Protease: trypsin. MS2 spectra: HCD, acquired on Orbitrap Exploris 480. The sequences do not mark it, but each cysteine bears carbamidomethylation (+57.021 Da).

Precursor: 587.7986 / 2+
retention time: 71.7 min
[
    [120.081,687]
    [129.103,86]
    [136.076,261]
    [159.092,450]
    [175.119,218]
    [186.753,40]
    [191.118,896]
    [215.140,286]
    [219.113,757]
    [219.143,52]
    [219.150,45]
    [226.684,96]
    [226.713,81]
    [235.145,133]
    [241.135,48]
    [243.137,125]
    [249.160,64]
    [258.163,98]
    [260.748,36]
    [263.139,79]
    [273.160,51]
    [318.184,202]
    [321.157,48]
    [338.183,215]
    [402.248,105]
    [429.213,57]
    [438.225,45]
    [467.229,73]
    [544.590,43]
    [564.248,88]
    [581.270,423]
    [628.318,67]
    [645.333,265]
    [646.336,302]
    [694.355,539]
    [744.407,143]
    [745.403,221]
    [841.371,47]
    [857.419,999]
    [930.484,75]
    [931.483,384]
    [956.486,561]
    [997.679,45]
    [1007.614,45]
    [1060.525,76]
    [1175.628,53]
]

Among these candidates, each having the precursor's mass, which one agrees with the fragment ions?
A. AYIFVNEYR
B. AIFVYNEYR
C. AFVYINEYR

AFVYINEYR, option C.

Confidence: 99%
Peak labels: 120.081 F immonium, 136.076 Y immonium, 175.119 y1, 191.118 a2, 219.113 b2, 235.145 int. VY-CO, 263.139 int. VY, 318.184 b3, 321.157 y2-NH3, 338.183 y2, 429.213 y6++, 467.229 y3, 564.248 y4-NH3, 581.270 y4, 694.355 y5, 857.419 y6, 956.486 y7
Probable second peptide in the scan: LEWVQDNIR, 2+, precursor 586.81. Ions: 243.137 b2, 402.248 y3, 645.333 y5, 744.407 y6, 930.484 y7